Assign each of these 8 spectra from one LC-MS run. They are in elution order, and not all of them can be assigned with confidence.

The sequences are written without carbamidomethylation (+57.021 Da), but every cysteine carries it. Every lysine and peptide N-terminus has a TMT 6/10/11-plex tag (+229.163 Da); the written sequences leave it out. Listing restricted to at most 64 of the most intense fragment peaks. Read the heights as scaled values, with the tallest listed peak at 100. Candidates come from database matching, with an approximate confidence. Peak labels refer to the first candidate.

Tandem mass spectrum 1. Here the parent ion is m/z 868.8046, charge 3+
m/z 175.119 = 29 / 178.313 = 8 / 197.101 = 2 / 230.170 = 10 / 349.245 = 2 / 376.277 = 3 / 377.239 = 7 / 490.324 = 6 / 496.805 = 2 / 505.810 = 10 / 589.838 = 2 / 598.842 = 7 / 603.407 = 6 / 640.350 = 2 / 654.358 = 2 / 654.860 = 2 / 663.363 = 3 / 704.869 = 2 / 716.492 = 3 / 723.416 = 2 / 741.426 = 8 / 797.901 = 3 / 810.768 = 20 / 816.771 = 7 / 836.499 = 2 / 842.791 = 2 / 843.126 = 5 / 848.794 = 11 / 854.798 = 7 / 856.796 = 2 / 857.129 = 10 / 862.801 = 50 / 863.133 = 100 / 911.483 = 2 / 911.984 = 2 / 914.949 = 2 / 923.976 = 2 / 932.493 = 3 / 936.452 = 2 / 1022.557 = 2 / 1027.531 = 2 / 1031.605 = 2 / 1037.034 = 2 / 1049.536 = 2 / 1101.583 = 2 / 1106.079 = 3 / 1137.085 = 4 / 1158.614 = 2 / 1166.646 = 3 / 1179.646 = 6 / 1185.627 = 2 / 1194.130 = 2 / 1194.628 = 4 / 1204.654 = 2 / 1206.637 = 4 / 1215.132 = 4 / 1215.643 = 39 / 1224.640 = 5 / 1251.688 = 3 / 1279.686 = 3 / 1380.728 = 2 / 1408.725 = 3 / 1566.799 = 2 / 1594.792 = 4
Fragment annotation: y_1 +R 175.119, y_6 741.426, y_8++ +LR 505.810, y_10++ +GE 598.842, y_11++ +E 663.363, b_1 +F 377.239, b_2 +I 490.324, b_3 +L 603.407, b_4 +I 716.492, b_8 1031.605, b_10 +PE(+21.98) 1279.686, b_11 +E 1408.725, b_13 +GE 1594.792, b_15++ +LR 932.493, b_18++ +PQL 1101.583, b_20++ +LD 1215.643, y_6-H2O 723.416, y_8-H2O++ 496.805, y_10-NH3 1179.646, y_10-H2O++ 589.838, y_11-H2O++ 654.358, y_17-NH3++ 936.452, y_19-NH3++ 1049.536, y_20-NH3++ 1106.079, b_15-NH3++ 923.976, b_20-H2O++ 1206.637, a_1 349.245, a_10 1251.688, a_11 1380.728, a_13 1566.799, prec-H2O+++ 862.801, prec-NH3+++ 863.133, intact tag 230.170, y_11-H2O++ isotope 654.860
First choice: FILIGSGNPEEGELRPQLLDR with a sodium ion in place of a proton (+21.982 Da) (unlocalised)
Probability correct: 90%
Could also be: none found
Measured neutral mass: 2603.392 Da

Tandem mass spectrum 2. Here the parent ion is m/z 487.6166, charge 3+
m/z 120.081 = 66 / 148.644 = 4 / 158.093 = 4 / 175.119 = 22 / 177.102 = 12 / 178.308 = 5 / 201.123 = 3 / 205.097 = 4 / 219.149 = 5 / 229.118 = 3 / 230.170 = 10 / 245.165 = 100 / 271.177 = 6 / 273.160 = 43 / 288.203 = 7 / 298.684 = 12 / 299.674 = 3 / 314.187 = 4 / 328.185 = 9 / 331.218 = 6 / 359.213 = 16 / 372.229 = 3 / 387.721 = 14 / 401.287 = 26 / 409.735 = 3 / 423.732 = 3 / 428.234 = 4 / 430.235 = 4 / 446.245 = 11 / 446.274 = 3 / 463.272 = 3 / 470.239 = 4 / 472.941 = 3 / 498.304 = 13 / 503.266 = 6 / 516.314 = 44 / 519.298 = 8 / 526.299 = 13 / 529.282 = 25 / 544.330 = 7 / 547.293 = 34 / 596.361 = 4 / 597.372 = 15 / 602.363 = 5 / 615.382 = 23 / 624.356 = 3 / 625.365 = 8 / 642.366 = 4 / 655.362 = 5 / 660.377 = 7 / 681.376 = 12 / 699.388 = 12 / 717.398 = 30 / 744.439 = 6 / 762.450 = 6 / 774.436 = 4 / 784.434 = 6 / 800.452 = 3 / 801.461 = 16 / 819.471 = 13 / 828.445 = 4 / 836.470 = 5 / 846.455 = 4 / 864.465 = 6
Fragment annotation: y_1 +R 175.119, y_2 +L 288.203, y_3 +L 401.287, y_4 +D(-18.01) 498.304, y_5 +V 597.372, y_6 +F 744.439, y_7 +G 801.461, b_1 +E 359.213, b_2 +S 446.245, b_3 +T 547.293, b_4 +L 660.377, b_5 +G 717.398, b_6 +F 864.465, y_1-NH3 158.093, y_2-NH3 271.177, y_7-NH3 784.434, b_2-H2O 428.234, b_3-H2O 529.282, b_4-H2O 642.366, b_5-H2O 699.388, b_6-H2O 846.455, a_1 331.218, a_3 519.298, a_6 836.470, internal-GF-CO 177.102, internal-GF 205.097, immonium F 120.081, intact tag 230.170
First choice: ESTLGFVD(-18.01)LLR
Probability correct: 40%
Could also be: none found
Measured neutral mass: 1459.828 Da

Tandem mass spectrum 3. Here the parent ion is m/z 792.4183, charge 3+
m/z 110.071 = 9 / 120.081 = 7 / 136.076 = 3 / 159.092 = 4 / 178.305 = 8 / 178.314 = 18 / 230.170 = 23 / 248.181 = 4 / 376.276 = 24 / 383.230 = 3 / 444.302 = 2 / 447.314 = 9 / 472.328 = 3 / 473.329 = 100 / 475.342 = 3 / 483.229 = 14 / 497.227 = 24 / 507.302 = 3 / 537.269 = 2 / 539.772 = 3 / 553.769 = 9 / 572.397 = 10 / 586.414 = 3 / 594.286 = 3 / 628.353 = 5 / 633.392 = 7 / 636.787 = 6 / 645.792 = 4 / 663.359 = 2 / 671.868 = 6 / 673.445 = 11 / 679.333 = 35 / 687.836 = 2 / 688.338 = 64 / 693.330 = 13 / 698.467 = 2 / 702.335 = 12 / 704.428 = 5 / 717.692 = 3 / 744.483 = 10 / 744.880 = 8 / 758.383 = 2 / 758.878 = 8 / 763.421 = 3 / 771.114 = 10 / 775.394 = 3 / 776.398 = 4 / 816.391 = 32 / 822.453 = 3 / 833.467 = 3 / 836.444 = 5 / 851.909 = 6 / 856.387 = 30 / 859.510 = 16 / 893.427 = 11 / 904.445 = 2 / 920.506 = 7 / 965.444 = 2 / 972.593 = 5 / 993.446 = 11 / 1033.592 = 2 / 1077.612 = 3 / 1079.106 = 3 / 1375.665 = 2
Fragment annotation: y_1 +K 376.276, y_2 +P 473.329, y_3 +V 572.397, y_4 +T 673.445, y_5 +A 744.483, y_6 +D 859.510, y_7 +I 972.593, b_2 +FC 537.269, b_3 +G 594.286, b_5 +FD 856.387, b_6 +H 993.446, b_6++ 497.227, b_7++ +I 553.769, b_9++ +D(-18.01)S 645.792, b_10++ +L 702.335, b_11++ +I 758.878, b_12++ +D 816.391, b_13++ +A 851.909, b_9-H2O++ 636.787, b_10-H2O++ 693.330, b_14-H2O++ 893.427, immonium H 110.071, immonium F 120.081, intact tag 230.170
First choice: FCGFDHID(-18.01)SLIDATVPK
Probability correct: 60%
Could also be: FCGFDHIDS(-18.01)LIDATVPK, 30%
Same sequence; the site is what is uncertain.
Measured neutral mass: 2374.233 Da

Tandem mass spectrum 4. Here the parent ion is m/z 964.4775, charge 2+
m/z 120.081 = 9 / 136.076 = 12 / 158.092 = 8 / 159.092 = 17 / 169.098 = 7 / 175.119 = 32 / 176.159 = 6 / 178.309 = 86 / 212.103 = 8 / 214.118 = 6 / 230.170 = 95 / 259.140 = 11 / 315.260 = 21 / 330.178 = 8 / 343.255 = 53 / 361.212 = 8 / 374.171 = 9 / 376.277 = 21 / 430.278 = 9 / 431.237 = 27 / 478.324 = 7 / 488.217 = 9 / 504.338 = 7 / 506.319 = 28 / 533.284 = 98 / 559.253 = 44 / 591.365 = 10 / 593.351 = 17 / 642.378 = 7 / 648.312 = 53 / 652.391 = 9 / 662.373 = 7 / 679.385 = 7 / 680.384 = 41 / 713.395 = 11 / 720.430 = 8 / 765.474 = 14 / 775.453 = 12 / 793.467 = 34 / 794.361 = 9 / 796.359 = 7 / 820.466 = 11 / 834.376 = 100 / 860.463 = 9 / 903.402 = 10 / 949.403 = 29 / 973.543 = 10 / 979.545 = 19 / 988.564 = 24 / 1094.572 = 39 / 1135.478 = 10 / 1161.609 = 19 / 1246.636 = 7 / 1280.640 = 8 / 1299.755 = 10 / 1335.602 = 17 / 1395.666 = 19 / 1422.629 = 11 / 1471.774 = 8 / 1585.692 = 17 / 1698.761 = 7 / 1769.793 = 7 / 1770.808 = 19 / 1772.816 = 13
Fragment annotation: y_1 +R 175.119, y_4 +WAT 533.284, y_5 +D 648.312, y_7 +AD 834.376, y_8 +N(+0.98) 949.403, y_9 +W 1135.478, y_11 +SL 1335.602, y_12 +S 1422.629, y_13 +Y 1585.692, b_1 +L 343.255, b_2 +Y 506.319, b_3 +S 593.351, b_4 +S 680.384, b_5 +L 793.467, b_6 +W 979.545, b_7 +N(+0.98) 1094.572, b_9 +AD 1280.640, b_10 +D 1395.666, y_1-NH3 158.092, y_2-NH3 259.140, y_3-NH3 330.178, b_4-H2O 662.373, b_5-H2O 775.453, a_1 315.260, a_2 478.324, a_4 652.391, a_5 765.474, immonium Y 136.076, immonium W 159.092, intact tag 230.170
First choice: LYSSLWN(+0.98)ADDWATR
Probability correct: 90%
Could also be: IYSSLWN(+0.98)ADDWATR, 5%
The I/L forms fit the peaks equally well.
Molecular formula: C85[13C]4H127N20[15N]O27
Precursor error: +4.6 ppm
Cleavages seen: 10 of 13
Measured neutral mass: 1926.940 Da
Residues whose order the peaks leave open: A8-D9, W11-T13

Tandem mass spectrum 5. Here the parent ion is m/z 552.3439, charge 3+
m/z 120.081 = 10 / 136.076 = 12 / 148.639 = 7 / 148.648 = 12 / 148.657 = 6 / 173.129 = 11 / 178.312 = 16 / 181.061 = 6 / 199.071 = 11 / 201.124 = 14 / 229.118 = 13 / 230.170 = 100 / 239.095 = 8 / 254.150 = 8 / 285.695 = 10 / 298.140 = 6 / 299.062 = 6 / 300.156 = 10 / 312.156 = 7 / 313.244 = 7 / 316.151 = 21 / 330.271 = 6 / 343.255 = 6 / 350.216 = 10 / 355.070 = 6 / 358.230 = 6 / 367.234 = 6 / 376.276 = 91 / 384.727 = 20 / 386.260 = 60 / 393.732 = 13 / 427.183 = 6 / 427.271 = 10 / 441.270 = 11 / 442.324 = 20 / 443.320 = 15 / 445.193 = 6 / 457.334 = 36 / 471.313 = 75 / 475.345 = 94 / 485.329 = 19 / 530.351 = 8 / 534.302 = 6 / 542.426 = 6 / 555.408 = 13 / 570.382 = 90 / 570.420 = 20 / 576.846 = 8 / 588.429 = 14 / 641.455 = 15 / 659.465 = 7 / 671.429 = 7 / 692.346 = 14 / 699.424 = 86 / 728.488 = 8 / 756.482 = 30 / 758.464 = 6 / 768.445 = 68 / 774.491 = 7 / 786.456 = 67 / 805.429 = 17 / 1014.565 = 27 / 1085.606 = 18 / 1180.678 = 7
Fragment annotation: no ion series assigned
First choice: no confident match
Measured neutral mass: 1654.010 Da

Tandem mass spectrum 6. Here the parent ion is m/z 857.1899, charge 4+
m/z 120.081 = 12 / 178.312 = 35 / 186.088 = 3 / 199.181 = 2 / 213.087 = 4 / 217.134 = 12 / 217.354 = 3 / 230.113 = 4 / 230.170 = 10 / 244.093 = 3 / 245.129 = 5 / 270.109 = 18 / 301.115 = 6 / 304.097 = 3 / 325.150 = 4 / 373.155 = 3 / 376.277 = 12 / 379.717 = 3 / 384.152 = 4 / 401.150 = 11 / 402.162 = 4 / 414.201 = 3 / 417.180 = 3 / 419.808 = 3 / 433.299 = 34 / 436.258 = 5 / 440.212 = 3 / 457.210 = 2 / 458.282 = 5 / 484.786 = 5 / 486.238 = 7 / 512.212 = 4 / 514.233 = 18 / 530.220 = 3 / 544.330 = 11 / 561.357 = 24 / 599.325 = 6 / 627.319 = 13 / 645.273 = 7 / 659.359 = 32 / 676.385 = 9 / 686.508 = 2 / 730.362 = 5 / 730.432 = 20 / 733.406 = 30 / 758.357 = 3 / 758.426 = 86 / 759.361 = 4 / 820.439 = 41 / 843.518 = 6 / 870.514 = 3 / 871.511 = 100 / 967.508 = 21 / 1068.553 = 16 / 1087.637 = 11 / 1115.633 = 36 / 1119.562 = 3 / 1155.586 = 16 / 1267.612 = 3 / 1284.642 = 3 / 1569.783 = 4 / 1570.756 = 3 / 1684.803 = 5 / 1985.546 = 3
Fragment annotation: y_1 +K 376.277, y_2 +G 433.299, y_3 +Q 561.357, y_4 +D 676.385, y_5 +G 733.406, y_6 +S 820.439, y_7 +F 967.508, y_8 +T 1068.553, y_9 +S 1155.586, y_13 1569.783, y_14 +N(+0.98) 1684.803, b_2 +LD 458.282, b_5 +SGG 659.359, b_6 +V 758.426, b_7 +L 871.511, b_9 +PF 1115.633, y_3-NH3 544.330, a_6 730.432, a_7 843.518, a_9 1087.637, internal-GQ 186.088, internal-PD 213.087, internal-PF-CO 217.134, internal-QT 230.113, internal-DQ 244.093, internal-PF 245.129, internal-PDG 270.109, internal-N(+0.98)GQ 301.115, internal-DGM 304.097, internal-PDGM 401.150, internal-N(+0.98)GQT 402.162, internal-IN(+0.98)GQ 414.201, internal-FPDG 417.180, internal-PFPD 457.210, internal-PFPDG 514.233, internal-PDGMLI 627.319, internal-PFPDGM 645.273, immonium F 120.081, intact tag 230.170
First choice: LDSGGVLPFPDGMLIN(+0.98)GQTQSTFSGDQGK
Probability correct: 95%
Could also be: none found
Molecular formula: C144[13C]8H239N35[15N]2O50S
Precursor error: +2.3 ppm
Cleavages seen: 16 of 28
Measured neutral mass: 3424.730 Da
Residues whose order the peaks leave open: L1-D2, S3-G5, P8-F9, P10-I15, G17-Q20

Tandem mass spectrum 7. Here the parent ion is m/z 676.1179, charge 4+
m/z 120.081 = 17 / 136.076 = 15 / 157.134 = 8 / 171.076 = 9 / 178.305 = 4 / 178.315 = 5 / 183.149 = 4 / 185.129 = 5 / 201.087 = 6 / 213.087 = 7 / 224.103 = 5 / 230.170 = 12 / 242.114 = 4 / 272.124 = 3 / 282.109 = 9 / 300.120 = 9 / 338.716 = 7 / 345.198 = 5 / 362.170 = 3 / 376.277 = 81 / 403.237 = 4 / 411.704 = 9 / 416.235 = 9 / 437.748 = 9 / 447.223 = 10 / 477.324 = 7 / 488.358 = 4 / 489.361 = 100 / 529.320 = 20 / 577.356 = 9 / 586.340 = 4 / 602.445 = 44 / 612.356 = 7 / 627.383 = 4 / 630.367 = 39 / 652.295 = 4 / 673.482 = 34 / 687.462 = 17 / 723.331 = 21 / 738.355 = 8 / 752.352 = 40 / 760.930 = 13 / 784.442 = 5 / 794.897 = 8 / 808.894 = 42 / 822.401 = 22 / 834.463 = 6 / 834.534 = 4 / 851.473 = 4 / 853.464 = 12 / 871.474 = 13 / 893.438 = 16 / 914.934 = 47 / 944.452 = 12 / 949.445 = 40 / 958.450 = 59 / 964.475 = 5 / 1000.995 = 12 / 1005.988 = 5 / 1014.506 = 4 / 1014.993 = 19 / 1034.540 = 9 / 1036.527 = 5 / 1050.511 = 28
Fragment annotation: y_1 +K 376.277, y_2 +I 489.361, y_3 +I 602.445, y_4 +A 673.482, y_12++ 760.930, y_13++ +F 834.463, b_1 +D 345.198, b_2 +A 416.235, b_3 +I 529.320, b_4 +T 630.367, b_6 +PG 784.442, b_7 +S 871.474, b_8 +Y 1034.540, b_4-H2O 612.356, b_7-H2O 853.464, internal-AI-CO 157.134, internal-AI 185.129, internal-PD 213.087, internal-PGS-H2O 224.103, internal-PGS 242.114, internal-PDS-H2O 282.109, internal-PDS 300.120, internal-E(+21.98)IP 362.170, immonium F 120.081, immonium Y 136.076, intact tag 230.170
First choice: DAITPGSYFGNEIPDSIAIIK plus a sodium ion in place of a proton (+21.982 Da), site not determined
Probability correct: 90%
Could also be: none found
Measured neutral mass: 2700.442 Da

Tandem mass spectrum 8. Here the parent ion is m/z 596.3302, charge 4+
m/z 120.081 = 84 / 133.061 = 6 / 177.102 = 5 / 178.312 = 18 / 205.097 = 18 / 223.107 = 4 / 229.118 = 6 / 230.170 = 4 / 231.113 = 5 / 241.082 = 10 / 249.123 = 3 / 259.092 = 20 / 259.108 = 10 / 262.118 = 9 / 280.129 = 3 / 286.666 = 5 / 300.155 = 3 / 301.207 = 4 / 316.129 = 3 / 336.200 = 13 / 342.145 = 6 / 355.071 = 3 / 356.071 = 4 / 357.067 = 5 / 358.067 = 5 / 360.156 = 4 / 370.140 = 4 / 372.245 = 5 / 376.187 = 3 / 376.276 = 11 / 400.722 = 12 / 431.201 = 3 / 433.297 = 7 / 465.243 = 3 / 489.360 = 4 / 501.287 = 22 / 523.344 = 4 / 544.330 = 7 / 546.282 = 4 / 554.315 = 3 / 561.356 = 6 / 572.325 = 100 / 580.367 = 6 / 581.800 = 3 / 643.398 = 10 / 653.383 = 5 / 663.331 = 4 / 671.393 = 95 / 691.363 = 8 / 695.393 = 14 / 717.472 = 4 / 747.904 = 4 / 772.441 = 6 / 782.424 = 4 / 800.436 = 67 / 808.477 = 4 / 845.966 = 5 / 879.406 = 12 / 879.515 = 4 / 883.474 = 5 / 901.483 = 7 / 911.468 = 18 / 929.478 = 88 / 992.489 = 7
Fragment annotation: y_1 +K 376.276, y_2 +F 523.344, y_3 +G 580.367, y_4 +N(+0.98) 695.393, y_5 +L 808.477, y_6 +A 879.515, b_4 663.331, b_6 +SE 879.406, b_7 +L 992.489, immonium F 120.081, intact tag 230.170
First choice: FDGNSELVAELVALN(+0.98)GFK
Probability correct: 99%
Could also be: none found
Molecular formula: C103[13C]8H174N22[15N]2O33
Precursor error: +1.4 ppm
Cleavages seen: 9 of 17
Measured neutral mass: 2381.292 Da
Residues whose order the peaks leave open: F1-N4, S5-E6, V8-V12

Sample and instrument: The sample was prepared from Arabidopsis thaliana. The study asks how the phytochromobilin synthase gene HY2 takes part in the salt stress response of Arabidopsis. Seedlings of wild type (Col-4) and the hy2 mutant were treated with 200 mM NaCl or water (mock) for 5 h. Proteins were compared by TMT6-labelled quantitative proteomics with peptide pre-fractionation. Recorded for this sample: strain: Col-4; material: seedlings; genotype: wild type; medium: half-strength Murashige and Skoog, 1% sucrose, agar; fraction: 5. Proteins were digested with trypsin. Measured on Orbitrap Fusion Lumos (HCD).